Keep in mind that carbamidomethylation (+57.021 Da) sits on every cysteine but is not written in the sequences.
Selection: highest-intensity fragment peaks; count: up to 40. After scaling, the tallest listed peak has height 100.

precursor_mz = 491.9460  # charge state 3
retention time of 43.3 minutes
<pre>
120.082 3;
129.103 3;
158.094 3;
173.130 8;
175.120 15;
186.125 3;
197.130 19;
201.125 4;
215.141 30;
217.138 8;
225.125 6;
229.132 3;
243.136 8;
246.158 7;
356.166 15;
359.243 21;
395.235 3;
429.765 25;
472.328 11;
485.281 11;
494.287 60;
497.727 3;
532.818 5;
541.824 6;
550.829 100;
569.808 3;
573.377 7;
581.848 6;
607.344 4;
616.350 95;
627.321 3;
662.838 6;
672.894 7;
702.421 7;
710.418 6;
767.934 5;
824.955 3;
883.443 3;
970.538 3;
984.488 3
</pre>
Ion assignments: y(1) 175.120, y(2) 246.158, y(3) 359.243, y(4) 472.328, y(5) 573.377, y(6) 702.421, y(7)^2+ 429.765, y(8)^2+ 494.287, y(9)^2+ 550.829, y(10)^2+ 616.350, y(11)^2+ 672.894, b(2) 243.136, y(1)-NH3 158.094, y(2)-NH3 229.132, y(8)-NH3 970.538, y(8)-H2O^2+ 485.281, y(9)-H2O^2+ 541.824, y(10)-H2O^2+ 607.344, b(2)-H2O 225.125, b(3)-H2O 356.166, b(7)-H2O 883.443, b(8)-H2O 984.488, a(2) 215.141
Candidates:
  ELMLERETLLAR - firm, 99%
Elemental formula: C63H112N18O20S
Protein's organism: Homo sapiens
Neutral mass: 1472.816 Da

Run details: The specimen is from Homo sapiens. Enzymatic digestion was performed using trypsin. The spectra were recorded with HCD fragmentation.